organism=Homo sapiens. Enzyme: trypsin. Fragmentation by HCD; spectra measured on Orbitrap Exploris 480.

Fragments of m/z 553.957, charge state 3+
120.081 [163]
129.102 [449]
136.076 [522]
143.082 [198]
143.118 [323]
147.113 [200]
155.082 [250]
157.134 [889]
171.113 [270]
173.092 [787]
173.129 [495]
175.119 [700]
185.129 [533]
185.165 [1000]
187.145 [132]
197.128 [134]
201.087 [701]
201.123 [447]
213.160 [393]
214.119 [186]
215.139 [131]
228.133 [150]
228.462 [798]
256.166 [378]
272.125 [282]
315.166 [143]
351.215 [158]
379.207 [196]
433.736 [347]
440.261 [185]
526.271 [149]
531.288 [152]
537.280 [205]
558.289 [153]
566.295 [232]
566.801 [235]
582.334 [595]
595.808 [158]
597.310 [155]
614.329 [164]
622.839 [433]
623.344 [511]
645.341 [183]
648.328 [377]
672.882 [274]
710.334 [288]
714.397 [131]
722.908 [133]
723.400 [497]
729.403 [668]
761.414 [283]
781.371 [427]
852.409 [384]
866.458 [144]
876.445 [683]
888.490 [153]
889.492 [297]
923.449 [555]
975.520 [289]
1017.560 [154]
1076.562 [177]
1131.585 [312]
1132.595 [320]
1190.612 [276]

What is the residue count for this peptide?
Residue count: 15.

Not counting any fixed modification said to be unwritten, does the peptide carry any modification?
No, there is none to report.

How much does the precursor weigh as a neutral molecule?
(m/z − 1.00728) × 3 = 1658.849 Da.

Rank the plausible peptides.
AEAVVNTVDISEREK - very strong

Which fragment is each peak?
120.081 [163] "?"
129.102 [449] "y1-H2O"
136.076 [522] "?"
143.082 [198] "?"
143.118 [323] "?"
147.113 [200] "y1"
155.082 [250] "?"
157.134 [889] "?"
171.113 [270] "?"
173.092 [787] "a2"
173.129 [495] "?"
175.119 [700] "?"
185.129 [533] "?"
185.165 [1000] "?"
187.145 [132] "?"
197.128 [134] "?"
201.087 [701] "b2"
201.123 [447] "?"
213.160 [393] "?"
214.119 [186] "?"
215.139 [131] "?"
228.133 [150] "?"
228.462 [798] "?"
256.166 [378] "?"
272.125 [282] "b3"
315.166 [143] "int. VNT"
351.215 [158] "?"
379.207 [196] "?"
433.736 [347] "?"
440.261 [185] "?"
526.271 [149] "?"
531.288 [152] "?"
537.280 [205] "?"
558.289 [153] "?"
566.295 [232] "b6-H2O"
566.801 [235] "?"
582.334 [595] "?"
595.808 [158] "y10^2"
597.310 [155] "?"
614.329 [164] "?"
622.839 [433] "?"
623.344 [511] "?"
645.341 [183] "y11^2"
648.328 [377] "y5"
672.882 [274] "?"
710.334 [288] "?"
714.397 [131] "?"
722.908 [133] "?"
723.400 [497] "?"
729.403 [668] "?"
761.414 [283] "y6"
781.371 [427] "?"
852.409 [384] "?"
866.458 [144] "?"
876.445 [683] "y7"
888.490 [153] "?"
889.492 [297] "?"
923.449 [555] "?"
975.520 [289] "y8"
1017.560 [154] "?"
1076.562 [177] "y9"
1131.585 [312] "?"
1132.595 [320] "?"
1190.612 [276] "y10"
Probably co-isolated: ALAAAGYDVEK (2+), giving 185.13 (b2); 256.17 (b3); 710.33 (y6); 781.37 (y7); 852.41 (y8); 923.45 (y9)